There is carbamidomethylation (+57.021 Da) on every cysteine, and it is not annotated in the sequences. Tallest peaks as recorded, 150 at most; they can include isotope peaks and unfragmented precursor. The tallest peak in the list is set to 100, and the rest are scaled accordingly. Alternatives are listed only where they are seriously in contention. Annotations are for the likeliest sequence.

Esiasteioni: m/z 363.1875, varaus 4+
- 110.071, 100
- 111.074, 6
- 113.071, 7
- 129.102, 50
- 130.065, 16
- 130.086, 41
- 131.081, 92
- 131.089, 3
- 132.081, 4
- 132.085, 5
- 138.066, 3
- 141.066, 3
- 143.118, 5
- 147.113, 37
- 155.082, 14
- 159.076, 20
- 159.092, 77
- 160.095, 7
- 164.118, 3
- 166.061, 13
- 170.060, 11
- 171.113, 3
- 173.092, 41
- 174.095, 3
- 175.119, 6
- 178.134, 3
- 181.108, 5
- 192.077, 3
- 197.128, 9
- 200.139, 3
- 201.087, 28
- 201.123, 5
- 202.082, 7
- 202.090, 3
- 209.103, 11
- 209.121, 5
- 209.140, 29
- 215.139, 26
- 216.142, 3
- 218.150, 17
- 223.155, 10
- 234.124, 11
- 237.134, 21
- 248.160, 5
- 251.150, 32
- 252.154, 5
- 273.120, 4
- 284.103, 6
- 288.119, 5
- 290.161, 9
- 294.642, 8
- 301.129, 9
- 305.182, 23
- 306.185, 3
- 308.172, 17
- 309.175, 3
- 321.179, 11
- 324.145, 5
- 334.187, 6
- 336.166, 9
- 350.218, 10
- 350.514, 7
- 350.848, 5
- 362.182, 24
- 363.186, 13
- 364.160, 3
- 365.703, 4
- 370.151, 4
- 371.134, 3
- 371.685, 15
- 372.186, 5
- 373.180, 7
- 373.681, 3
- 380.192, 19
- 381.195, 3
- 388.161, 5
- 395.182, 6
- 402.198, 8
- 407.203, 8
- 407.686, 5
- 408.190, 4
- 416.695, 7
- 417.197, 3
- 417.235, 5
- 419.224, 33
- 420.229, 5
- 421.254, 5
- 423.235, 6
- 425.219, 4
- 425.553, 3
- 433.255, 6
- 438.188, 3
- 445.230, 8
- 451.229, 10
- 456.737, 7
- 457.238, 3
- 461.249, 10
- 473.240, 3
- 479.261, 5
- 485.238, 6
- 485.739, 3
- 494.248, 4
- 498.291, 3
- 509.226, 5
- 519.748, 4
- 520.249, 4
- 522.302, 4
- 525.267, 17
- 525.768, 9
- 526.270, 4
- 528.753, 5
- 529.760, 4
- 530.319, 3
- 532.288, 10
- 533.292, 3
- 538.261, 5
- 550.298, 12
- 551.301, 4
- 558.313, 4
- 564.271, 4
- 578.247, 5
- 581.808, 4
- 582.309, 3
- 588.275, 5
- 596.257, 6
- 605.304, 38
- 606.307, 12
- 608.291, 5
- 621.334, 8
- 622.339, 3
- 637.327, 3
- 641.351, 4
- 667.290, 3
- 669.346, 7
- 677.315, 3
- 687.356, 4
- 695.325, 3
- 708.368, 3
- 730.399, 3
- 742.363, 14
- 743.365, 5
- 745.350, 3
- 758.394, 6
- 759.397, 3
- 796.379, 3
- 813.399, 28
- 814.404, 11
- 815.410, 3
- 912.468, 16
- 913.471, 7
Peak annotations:
- y1 +K, 147.113
- y2 +A, 218.150
- y3 +S, 305.182
- y4 +N, 419.224
- y5 +W, 605.304
- y6 +H, 742.363
- y6^2+, 371.685
- y7 +A, 813.399
- y7^2+, 407.203
- y8 +V, 912.468
- y8^2+, 456.737
- y9^2+ +H, 525.267
- y9^3+, 350.514
- y10^2+ +L, 581.808
- b2 +SA, 159.076
- b3 +E, 288.119
- b5 +LH, 538.261
- b6 +V, 637.327
- b7 +A, 708.368
- y1-H2O, 129.102
- y1-NH3, 130.086
- y2-H2O, 200.139
- y2-NH3, 201.123
- y4-NH3, 402.198
- y5-NH3, 588.275
- y5-NH3^2+, 294.642
- y7-NH3, 796.379
- b2-H2O, 141.066
- b10-H2O^2+, 564.271
- a2, 131.081
- precursor^4+, 363.186
- VA-CO internal, 143.118
- VA internal, 171.113
- AE-CO internal, 173.092
- AH-CO internal, 181.108
- AE internal, 201.087
- NS internal, 202.082
- AH internal, 209.103
- HV-CO internal, 209.140
- LH-CO internal, 223.155
- HV internal, 237.134
- LH internal, 251.150
- NSA internal, 273.120
- WN internal, 301.129
- HVA internal, 308.172
- HW internal, 324.145
- LHV internal, 350.218
- ELH-H2O internal, 362.182
- WNS-H2O internal, 370.151
- ELH internal, 380.192
- WNS internal, 388.161
- AHW internal, 395.182
- LHVA internal, 421.254
- HWN internal, 438.188
- HVAH internal, 445.230
- AELH internal, 451.229
- ELHV internal, 479.261
- VAHW internal, 494.248
- AHWN internal, 509.226
- imm. H, 110.071
- imm. W, 159.092
- imm. H M+1, 111.074
- y1-NH3 M+1, 131.089
- a2 M+1, 132.085
- imm. W M+1, 160.095
- AE-CO internal M+1, 174.095
- AE internal M+1, 202.090
- LH internal M+1, 252.154
- y3 M+1, 306.185
- HVA internal M+1, 309.175
- y9^3+ M+1, 350.848
- y6^2+ M+1, 372.186
- ELH internal M+1, 381.195
- y4 M+1, 420.229
- y8^2+ M+1, 457.238
- y9^2+ M+1, 525.768
- y9^2+ M+2, 526.270
- y10^2+ M+1, 582.309
- y5 M+1, 606.307
- y6 M+1, 743.365
- y7 M+1, 814.404
- y7 M+2, 815.410
- y8 M+1, 913.471
Assignment: SAELHVAHWNSAK (99%)
Chemical formula: C64H96N20O19 | Monoisotopic mass: 1448.7161 Da | Precursor mass error: +3.3 ppm | Explained intensity: 75% | Backbone bonds with an ion: 11 of 12 | Protein match: Carbonic anhydrase 1 (CA1, P00915) | Position in protein: 116-128 | Protein's organism: Homo sapiens | Neutral mass: 1448.721 Da | Order not fixed by the main ion series: S1-A2

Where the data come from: Organism of origin: Homo sapiens. For these spectra the fragmentation method was HCD.